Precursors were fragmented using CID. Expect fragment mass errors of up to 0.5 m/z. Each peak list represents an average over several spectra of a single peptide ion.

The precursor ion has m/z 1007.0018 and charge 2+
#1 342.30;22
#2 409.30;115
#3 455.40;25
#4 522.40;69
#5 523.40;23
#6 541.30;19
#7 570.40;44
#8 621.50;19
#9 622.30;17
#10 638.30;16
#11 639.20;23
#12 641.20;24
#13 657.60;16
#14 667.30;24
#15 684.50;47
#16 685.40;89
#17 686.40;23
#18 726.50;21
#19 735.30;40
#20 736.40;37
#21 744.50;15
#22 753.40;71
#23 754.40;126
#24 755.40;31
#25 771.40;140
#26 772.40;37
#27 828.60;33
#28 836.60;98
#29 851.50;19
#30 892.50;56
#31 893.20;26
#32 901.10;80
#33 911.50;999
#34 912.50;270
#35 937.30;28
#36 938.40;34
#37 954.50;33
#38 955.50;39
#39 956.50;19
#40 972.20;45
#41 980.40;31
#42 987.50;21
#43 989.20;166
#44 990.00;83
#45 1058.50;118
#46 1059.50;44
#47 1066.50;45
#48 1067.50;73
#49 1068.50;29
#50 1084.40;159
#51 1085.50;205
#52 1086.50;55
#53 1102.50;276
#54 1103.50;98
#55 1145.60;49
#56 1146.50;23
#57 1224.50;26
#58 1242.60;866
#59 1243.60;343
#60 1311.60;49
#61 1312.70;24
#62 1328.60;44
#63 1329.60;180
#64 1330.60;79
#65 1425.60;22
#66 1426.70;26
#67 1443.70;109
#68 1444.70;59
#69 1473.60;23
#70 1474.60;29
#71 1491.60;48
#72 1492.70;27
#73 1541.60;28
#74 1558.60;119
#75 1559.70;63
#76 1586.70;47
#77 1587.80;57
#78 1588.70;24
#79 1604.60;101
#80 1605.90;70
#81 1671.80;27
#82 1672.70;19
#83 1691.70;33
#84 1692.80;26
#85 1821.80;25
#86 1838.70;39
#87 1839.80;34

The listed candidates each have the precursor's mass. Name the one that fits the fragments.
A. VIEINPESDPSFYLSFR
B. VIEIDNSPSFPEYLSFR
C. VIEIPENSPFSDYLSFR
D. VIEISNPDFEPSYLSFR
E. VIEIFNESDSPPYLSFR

B, VIEIDNSPSFPEYLSFR. Matched b and y ions per candidate: 15 for A, 26 for B, 15 for C, 18 for D and 15 for E.

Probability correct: 99%
Fragment ions: {"342.30": "b3", "409.30": "y3", "455.40": "b4", "522.40": "y4", "523.40": "y4 13C", "570.40": "b5", "685.40": "y5", "686.40": "y5 13C", "753.40": "b7-H2O", "754.40": "b7-NH3", "755.40": "b7-NH3 13C", "771.40": "b7", "772.40": "b7 13C", "836.60": "y14++", "851.50": "b8-NH3", "901.10": "y15++", "911.50": "y7", "912.50": "y7 13C", "938.40": "b9-NH3", "955.50": "b9", "956.50": "b9 13C", "1058.50": "y8", "1059.50": "y8 13C", "1084.40": "b10-H2O", "1085.50": "b10-NH3", "1086.50": "b10-NH3 13C", "1102.50": "b10", "1103.50": "b10 13C", "1145.60": "y9", "1146.50": "y9 13C", "1224.50": "y10-H2O", "1242.60": "y10", "1243.60": "y10 13C", "1328.60": "b12", "1329.60": "y11", "1330.60": "y11 13C", "1425.60": "y12-H2O", "1426.70": "y12-NH3", "1443.70": "y12", "1444.70": "y12 13C", "1473.60": "b13-H2O", "1474.60": "b13-NH3", "1491.60": "b13", "1492.70": "b13 13C", "1541.60": "y13-NH3", "1558.60": "y13", "1559.70": "y13 13C", "1586.70": "b14-H2O", "1587.80": "b14-NH3", "1588.70": "b14-NH3 13C", "1604.60": "b14", "1671.80": "y14", "1672.70": "y14 13C", "1691.70": "b15", "1692.80": "b15 13C", "1821.80": "b16-NH3"}